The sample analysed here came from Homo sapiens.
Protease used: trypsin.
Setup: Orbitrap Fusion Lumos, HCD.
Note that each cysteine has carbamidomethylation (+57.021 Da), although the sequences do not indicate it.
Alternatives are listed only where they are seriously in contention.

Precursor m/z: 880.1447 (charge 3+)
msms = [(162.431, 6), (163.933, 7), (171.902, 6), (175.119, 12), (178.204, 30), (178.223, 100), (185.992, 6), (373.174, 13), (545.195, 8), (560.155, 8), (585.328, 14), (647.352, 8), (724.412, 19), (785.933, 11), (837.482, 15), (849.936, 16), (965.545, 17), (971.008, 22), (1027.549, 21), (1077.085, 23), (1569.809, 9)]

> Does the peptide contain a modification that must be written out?
Modified: yes (a diglycine remnant of ubiquitin on K8).

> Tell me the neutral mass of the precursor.
In daltons, 2637.412, from (m/z − 1.00728) × 3.

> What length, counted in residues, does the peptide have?
It has 22 residues.

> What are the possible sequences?
GISDLVLK(+114.04)EYLDNVQLGHILER (99%)

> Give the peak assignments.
{"175.119": "y1", "724.412": "y6", "837.482": "y7", "965.545": "y8", "647.352": "y11(2+)", "1569.809": "y13", "849.936": "y14(2+)", "971.008": "y15(2+)", "1027.549": "y16(2+)", "1077.085": "y17(2+)", "373.174": "b4", "585.328": "b6"}

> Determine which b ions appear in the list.
b4 and b6.

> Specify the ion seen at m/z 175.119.
The peak at m/z 175.119 comes from y1, that is, the last residue (R), charge 1+.